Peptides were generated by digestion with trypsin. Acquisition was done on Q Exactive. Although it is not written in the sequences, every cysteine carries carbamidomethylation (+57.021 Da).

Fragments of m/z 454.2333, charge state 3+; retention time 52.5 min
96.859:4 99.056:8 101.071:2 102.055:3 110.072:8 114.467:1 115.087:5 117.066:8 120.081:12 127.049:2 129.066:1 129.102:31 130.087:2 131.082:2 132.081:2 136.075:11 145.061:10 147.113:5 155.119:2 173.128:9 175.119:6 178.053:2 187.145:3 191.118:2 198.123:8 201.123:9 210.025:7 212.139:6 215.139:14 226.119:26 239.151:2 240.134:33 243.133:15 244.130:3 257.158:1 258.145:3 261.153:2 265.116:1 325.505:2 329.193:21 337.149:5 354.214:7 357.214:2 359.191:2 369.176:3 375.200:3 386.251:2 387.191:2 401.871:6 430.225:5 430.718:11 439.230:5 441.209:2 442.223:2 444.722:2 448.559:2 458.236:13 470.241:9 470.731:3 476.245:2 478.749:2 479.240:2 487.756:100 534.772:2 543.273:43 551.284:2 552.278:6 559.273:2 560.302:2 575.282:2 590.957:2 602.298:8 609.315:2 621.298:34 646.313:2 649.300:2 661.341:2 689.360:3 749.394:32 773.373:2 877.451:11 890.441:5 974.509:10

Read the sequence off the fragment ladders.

Taking the precursor at m/z 454.2333 with its charge of 3+, we get a neutral mass of 1359.678 Da.

y ions, from the C-terminus, starting at water plus a proton (19.018):
y1 175.119: +156.101 = R
y3 329.193: +154.074 = a gap that fits G + P (order open)
y4 458.236: +129.043 = E
y5 621.298: +163.062 = Y
y6 749.394: +128.096 = K
y7 877.451: +128.057 = Q
y8 974.509: +97.058 = P
Whole peptide (MH+) minus the last y ion: 386.18 = an unassigned stretch

The b ladder begins at 1.007 (a proton) and is read from the N-terminus:
b2 145.061: +144.054 = a gap that fits G + S (order open)
b3 258.145: +113.084 = L/I
b4 387.191: +129.046 = E

These singly charged ions give only part of the sequence: [144.054 Da]LEPQKYE[154.074 Da]R. Each L may be isoleucine.

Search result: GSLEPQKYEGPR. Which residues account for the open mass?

GS accounts for the 144.054 gap (calc. 144.053).
GP accounts for the 154.074 gap (calc. 154.074).
Whole peptide: calculated 1359.678 Da, measured 1359.678.

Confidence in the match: 0.99
Assignments:
| m/z | ion |
|---|---|
| 101.071 | imm. Q |
| 102.055 | imm. E |
| 117.066 | a2 |
| 127.049 | b2-H2O |
| 136.075 | imm. Y |
| 145.061 | b2 |
| 173.128 | SL-CO internal |
| 175.119 | y1 |
| 198.123 | PQ-CO internal |
| 201.123 | SL internal |
| 215.139 | LE-CO internal |
| 226.119 | PQ internal |
| 240.134 | b3-H2O |
| 243.133 | LE internal |
| 258.145 | b3 |
| 329.193 | y3 |
| 354.214 | PQK internal |
| 359.191 | a4 |
| 369.176 | b4-H2O |
| 375.200 | y6++ |
| 387.191 | b4 |
| 430.225 | y7-H2O++ |
| 430.718 | y7-NH3++ |
| 439.230 | y7++ |
| 441.209 | y4-NH3 |
| 448.559 | precursor-NH3+++ |
| 458.236 | y4 |
| 478.749 | y8-H2O++ |
| 479.240 | y8-NH3++ |
| 487.756 | y8++ |
| 543.273 | y9-H2O++ |
| 552.278 | y9++ |
| 621.298 | y5 |
| 749.394 | y6 |
| 877.451 | y7 |
| 974.509 | y8 |